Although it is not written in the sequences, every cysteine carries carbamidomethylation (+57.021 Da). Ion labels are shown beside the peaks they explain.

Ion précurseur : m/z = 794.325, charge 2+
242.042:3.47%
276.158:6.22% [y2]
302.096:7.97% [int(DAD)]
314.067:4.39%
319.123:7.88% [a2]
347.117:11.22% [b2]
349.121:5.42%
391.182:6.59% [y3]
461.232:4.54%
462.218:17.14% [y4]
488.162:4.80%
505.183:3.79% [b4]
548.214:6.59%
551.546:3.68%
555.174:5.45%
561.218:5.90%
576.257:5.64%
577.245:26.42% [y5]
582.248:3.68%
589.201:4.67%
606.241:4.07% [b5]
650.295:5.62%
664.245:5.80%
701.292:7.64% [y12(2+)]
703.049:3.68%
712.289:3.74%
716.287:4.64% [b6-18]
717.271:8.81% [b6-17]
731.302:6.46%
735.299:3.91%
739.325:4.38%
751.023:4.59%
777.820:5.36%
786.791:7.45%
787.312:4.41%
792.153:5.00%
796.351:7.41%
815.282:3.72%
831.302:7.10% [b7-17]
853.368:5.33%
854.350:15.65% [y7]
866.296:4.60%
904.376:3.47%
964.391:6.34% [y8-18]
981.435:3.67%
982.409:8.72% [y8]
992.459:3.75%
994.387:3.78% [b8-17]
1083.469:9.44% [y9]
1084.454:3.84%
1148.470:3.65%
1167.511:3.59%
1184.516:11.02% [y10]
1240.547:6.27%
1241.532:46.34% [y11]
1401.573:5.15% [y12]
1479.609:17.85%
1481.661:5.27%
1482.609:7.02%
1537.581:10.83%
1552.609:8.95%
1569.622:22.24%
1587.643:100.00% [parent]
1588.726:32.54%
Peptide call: WCGTTQNYDADQ[Deamidated]K - very high, 99%
Mods: deamidation on Q12; Elemental formula: C66H94N18O26S; Theoretical neutral mass: 1586.6307 Da; Bonds covered: 10 of 12; Observed mass: 1586.635 Da

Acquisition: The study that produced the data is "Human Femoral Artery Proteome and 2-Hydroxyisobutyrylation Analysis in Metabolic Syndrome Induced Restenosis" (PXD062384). The sample derives from Homo sapiens. Proteolysis was carried out with trypsin. The instrument used was timsTOF Pro. The peak lists were processed by MaxQuant, which moves fragments of known charge to their 1+ m/z.